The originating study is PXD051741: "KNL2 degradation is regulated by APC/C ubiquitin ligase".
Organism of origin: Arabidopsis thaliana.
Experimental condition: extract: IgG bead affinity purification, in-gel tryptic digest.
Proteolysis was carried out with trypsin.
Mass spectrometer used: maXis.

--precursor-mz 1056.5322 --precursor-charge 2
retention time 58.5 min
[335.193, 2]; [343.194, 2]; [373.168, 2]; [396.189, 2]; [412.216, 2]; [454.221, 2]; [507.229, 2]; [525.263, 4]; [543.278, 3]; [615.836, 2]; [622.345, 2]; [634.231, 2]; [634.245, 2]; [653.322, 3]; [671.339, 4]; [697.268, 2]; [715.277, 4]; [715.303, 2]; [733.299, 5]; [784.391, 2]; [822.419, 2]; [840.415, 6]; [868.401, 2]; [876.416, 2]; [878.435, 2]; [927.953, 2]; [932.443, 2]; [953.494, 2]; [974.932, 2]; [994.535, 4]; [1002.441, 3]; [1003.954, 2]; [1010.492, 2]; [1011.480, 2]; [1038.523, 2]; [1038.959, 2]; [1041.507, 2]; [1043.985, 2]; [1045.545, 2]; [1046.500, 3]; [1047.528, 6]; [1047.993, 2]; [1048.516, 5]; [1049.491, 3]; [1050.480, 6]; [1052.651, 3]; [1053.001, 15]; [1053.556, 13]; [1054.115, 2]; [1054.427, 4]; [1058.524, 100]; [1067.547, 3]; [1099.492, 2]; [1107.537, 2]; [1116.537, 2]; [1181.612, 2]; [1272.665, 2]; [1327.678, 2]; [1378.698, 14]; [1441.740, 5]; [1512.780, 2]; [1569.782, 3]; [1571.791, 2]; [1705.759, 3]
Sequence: AVATEAGANFINISMSSITSK
Match confidence: confident, 99%
Calculated mass: 2111.0569 Da; Precursor error: -3.3 ppm; Bonds covered: 11 of 20; Observed mass: 2111.050 Da
Annotated peaks: 335.193 (y3) | 343.194 (b4) | 454.221 (b5-H2O) | 525.263 (b6-H2O) | 543.278 (b6) | 622.345 (y6) | 653.322 (b8-H2O) | 671.339 (b8) | 822.419 (y8-H2O) | 840.415 (y8) | 932.443 (b10) | 953.494 (y9) | 1045.545 (b11) | 1047.528 (precursor-H2O++) | 1067.547 (y10) | 1272.665 (b13) | 1327.678 (y12) | 1441.740 (y13) | 1512.780 (y14) | 1569.782 (y15)